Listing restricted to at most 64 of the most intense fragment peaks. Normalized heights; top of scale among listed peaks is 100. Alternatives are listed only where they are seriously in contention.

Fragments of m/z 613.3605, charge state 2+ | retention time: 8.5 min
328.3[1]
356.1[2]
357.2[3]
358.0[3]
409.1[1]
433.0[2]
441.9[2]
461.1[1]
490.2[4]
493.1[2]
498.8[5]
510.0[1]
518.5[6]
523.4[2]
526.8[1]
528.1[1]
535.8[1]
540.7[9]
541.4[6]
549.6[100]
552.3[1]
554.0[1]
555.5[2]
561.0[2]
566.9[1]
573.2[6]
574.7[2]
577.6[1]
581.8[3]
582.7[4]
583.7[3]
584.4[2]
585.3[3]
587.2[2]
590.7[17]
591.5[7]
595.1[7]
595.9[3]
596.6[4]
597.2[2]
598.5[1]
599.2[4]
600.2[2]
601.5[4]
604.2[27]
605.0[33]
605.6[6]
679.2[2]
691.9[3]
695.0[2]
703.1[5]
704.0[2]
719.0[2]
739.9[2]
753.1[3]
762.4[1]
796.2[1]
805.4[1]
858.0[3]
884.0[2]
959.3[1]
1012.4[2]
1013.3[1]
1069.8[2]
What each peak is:
490.2 y4
523.4 b5
540.7 b10 2+
604.2 prec-H2O 2+
Candidates, best first:
* RGLPVRGQNTK (very high, 98%)
Modifications: none
Backbone bonds with an ion: 3 of 10
Measured neutral mass: 1224.706 Da
Order not fixed by the main ion series: R1-V5, R6-G7, Q8-T10

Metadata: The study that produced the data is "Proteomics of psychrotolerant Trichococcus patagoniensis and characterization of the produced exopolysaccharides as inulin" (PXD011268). The sample analysed here came from Trichococcus patagoniensis. Experimental condition: strain: DSM 18806T; material: cells; treatment: growth at 30 °C; extract: French press lysate, in-gel tryptic digest; fraction: gel slice d. Digestion was done with trypsin. Instrument = LTQ Orbitrap; fragmentation = CID. Fragment masses are of low resolution, good to about 0.5 m/z.